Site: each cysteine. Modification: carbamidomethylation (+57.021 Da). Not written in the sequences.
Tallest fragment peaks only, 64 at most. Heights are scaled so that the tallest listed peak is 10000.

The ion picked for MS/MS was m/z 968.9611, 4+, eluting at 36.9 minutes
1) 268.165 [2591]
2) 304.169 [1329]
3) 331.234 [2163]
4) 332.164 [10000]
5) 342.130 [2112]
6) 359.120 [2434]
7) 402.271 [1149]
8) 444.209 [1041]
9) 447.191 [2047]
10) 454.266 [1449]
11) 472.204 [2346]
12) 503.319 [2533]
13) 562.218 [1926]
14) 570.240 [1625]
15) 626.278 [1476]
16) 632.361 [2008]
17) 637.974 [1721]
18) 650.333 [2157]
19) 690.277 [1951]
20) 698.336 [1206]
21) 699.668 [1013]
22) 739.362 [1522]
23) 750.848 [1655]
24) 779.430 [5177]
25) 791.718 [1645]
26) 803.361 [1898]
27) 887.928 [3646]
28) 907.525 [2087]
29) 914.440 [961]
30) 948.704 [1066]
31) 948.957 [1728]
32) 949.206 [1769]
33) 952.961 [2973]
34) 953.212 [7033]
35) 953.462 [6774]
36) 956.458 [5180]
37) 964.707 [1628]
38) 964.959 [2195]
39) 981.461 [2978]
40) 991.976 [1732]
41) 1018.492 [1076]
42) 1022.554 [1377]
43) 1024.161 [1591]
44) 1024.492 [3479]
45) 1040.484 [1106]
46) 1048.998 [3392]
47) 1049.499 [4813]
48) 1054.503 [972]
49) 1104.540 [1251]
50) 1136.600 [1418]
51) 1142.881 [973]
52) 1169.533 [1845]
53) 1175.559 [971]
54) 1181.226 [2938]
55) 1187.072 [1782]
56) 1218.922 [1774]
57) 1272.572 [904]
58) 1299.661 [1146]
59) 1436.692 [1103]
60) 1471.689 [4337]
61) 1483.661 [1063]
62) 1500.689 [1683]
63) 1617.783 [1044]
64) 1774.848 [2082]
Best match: M[Oxidation]AIDDAGIKPEDIDYINAHGTSTEYNDKFETAAIK - almost certain
Mods: oxidation on M1
Chemical formula: C168H258N42O61S
Explained intensity: 90%
Backbone bonds with an ion: 22 of 34
Protein match: 3-oxoacyl-[acyl-carrier-protein] synthase 2 (Cthe_0932, A3DDY7)
Residues: 284-318
Observed mass: 3871.815 Da
What each peak is: 268.165 (b3-CH4SO) | 304.169 (a3) | 331.234 (y3) | 332.164 (b3) | 342.130 (int(PED)) | 359.120 (int(DDAG)) | 402.271 (y4) | 447.191 (b4) | 454.266 (y8 2+) | 503.319 (y5) | 562.218 (b5) | 570.240 (int(PEDID)) | 626.278 (b7-CH4SO) | 632.361 (y6) | 637.974 (y17 3+) | 650.333 (y11 2+) | 690.277 (b7) | 699.668 (y19 3+) | 739.362 (b8-CH4SO) | 750.848 (b14 2+) | 779.430 (y7) | 791.718 (y21 3+) | 803.361 (b8) | 887.928 (y16 2+) | 907.525 (y8) | 914.440 (y33 4+) | 952.961 (prec-CH4SO 4+) | 953.212 (prec-CH4SO 4+ M+1) | 953.462 (prec-CH4SO 4+ M+2) | 956.458 (y17 2+) | 964.707 (prec-NH3 4+) | 964.959 (prec-NH3 4+ M+1) | 981.461 (b18 2+) | 991.976 (y18 2+) | 1022.554 (y9) | 1024.161 (y27 3+) | 1024.492 (y27 3+ M+1) | 1040.484 (y19-NH3 2+) | 1048.998 (y19 2+) | 1049.499 (y19 2+ M+1) | 1104.540 (y30 3+) | 1136.600 (y10) | 1142.881 (y31 3+) | 1181.226 (y32 3+) | 1187.072 (y21 2+) | 1218.922 (y33 3+) | 1272.572 (b12) | 1299.661 (y11) | 1436.692 (b14-CH4SO) | 1471.689 (y26 2+) | 1483.661 (b27 2+) | 1500.689 (b14) | 1774.848 (y16)

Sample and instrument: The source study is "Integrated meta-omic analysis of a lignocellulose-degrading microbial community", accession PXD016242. The digest was prepared with trypsin. Peptides were fragmented with HCD and the spectra were recorded on Q Exactive.